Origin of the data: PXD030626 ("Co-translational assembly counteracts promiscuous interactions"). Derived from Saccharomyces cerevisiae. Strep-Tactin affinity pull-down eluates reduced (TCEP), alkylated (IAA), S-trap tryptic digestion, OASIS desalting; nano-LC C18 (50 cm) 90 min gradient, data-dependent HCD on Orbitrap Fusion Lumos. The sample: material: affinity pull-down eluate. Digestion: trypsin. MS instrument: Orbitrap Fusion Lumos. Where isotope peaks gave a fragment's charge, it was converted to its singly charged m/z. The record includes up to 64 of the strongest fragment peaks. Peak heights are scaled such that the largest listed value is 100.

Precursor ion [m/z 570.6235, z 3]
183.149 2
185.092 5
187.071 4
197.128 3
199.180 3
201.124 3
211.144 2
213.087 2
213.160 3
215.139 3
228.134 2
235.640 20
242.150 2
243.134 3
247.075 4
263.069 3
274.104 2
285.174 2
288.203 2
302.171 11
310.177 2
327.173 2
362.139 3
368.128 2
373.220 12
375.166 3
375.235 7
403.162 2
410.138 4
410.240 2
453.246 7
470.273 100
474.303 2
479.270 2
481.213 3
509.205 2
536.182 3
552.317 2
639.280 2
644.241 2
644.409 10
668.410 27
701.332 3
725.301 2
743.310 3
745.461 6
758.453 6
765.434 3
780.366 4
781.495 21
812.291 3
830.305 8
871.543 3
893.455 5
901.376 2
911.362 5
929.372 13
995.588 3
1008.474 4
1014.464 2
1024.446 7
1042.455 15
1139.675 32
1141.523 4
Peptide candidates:
  ADSFFM[Oxidation]DVLVVPPTR, probability 99%
Calculated monoisotopic mass: 1708.8494 Da
Explained intensity: 64%
Bonds covered: 9 of 14
Protein match: DNA-directed RNA polymerase I subunit RPA190 (RPA190, P10964)
Protein positions: 352-366
Neutral mass: 1708.849 Da
Stretches of unproven order: A1-D2, F4-M6, P13-R15
What each peak is:
- y3, 373.22
- y4, 470.27
- y4^2+, 235.64
- y5^2+, 285.17
- y6, 668.41
- y7, 781.50
- y9, 995.59
- b2, 187.07
- b3, 274.10
- b7, 830.31
- b8, 929.37
- b9, 1042.46
- b10, 1141.52
- y4-NH3, 453.25
- y5-NH3, 552.32
- b4-H2O, 403.16
- b7-H2O, 812.29
- b8-H2O, 911.36
- b9-H2O, 1024.45
- a8, 901.38
- a9, 1014.46
- internal-VP, 197.13
- internal-VL, 213.16
- internal-M[Oxidation]D, 263.07
- internal-M[Oxidation]DV, 362.14
- internal-FM[Oxidation]D, 410.14
- internal-FM[Oxidation]DV, 509.21